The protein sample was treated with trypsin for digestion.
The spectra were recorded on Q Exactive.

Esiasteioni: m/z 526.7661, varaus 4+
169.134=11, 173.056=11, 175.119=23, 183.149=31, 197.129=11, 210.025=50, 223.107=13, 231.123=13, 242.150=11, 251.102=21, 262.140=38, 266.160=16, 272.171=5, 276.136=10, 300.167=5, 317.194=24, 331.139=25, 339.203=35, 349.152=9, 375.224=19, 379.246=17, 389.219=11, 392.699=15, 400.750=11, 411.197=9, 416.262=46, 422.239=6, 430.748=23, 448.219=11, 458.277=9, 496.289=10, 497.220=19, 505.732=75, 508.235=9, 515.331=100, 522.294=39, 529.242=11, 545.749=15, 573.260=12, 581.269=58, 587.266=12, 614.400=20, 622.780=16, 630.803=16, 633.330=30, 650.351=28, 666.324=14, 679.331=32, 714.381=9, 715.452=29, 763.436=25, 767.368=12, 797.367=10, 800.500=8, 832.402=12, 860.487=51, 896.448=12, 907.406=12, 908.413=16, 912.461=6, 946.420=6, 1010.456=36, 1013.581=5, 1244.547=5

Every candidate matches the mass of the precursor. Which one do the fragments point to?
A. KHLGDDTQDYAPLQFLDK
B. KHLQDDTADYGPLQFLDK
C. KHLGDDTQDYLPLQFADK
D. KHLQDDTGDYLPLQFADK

A
Compare the matched b and y ions: 17 for A, 11 for B, 9 for C and 7 for D.

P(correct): 0.99
Fragment matches: 262.14 -> y2 +DK, 375.22 -> y3 +L, 522.29 -> y4 +F, 650.35 -> y5 +Q, 763.44 -> y6 +L, 860.49 -> y7 +P, 430.75 -> y7++, 266.16 -> b2 +KH, 379.25 -> b3 +L, 666.32 -> b6 +GDD, 767.37 -> b7 +T, 448.22 -> b8++ +Q, 1010.46 -> b9 +D, 505.73 -> b9++, 587.27 -> b10++ +Y, 1244.55 -> b11 +A, 622.78 -> b11++, 633.33 -> y5-NH3, 422.24 -> y7-NH3++, 497.22 -> b9-NH3++, 339.20 -> internal-PLQ, 389.22 -> internal-LQF, 714.38 -> internal-PLQFLD